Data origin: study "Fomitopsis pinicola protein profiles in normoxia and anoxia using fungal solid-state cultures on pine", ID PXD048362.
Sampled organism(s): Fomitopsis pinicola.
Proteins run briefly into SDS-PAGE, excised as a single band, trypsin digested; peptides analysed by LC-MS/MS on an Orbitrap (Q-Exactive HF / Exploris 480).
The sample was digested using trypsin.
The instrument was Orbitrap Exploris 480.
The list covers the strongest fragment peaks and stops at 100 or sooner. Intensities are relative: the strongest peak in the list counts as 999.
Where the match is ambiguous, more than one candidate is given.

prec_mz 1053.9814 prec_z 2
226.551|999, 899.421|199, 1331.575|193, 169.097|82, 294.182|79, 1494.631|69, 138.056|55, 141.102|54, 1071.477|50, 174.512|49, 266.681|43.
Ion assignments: [(294.182, "y2"), (899.421, "y7"), (1071.477, "y9"), (1331.575, "y11"), (1494.631, "y12"), (169.097, "b2"), (141.102, "a2")]
Possible sequences:
  APITTEYPYGDPSEEYFK (confidence 0.90)
Mods: none | Chemical formula: C98H135N19O33 | Calculated monoisotopic mass: 2105.9470 Da | Mass error: +0.6 ppm | Cleavages seen: 6 of 17 | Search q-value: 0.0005 | Termini: one end was not made by the enzyme